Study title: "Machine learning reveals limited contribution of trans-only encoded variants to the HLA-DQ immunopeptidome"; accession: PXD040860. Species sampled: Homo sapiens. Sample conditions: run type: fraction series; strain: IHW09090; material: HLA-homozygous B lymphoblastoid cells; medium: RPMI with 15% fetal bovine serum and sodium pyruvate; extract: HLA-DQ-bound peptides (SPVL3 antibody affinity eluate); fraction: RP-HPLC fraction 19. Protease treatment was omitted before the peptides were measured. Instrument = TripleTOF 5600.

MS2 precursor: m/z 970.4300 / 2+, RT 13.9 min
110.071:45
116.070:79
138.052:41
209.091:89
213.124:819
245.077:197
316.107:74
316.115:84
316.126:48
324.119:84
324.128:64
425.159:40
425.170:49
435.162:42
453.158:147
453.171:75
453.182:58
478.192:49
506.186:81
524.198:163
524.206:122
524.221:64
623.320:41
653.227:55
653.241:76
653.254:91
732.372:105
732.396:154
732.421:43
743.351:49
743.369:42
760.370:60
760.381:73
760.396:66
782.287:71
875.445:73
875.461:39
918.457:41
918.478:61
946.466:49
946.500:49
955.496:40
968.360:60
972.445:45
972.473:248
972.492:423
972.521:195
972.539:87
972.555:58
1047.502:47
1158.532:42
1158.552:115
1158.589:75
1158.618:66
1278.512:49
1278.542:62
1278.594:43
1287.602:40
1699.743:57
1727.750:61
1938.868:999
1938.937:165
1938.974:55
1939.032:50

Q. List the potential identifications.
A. (pyro)-QPDEAEEWPGRPQSHPP
Assignment confidence: secure

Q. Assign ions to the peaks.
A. [(110.07, "H immonium"), (116.07, "y1"), (209.09, "b2"), (213.12, "y2"), (316.12, "DEA internal"), (324.12, "b3"), (453.16, "b4"), (506.19, "b5-H2O"), (524.20, "b5"), (653.24, "b6"), (782.29, "b7"), (875.45, "y8"), (968.36, "b8"), (972.49, "y9"), (1158.59, "y10"), (1278.54, "b11"), (1287.60, "y11"), (1699.74, "a15"), (1727.75, "b15")]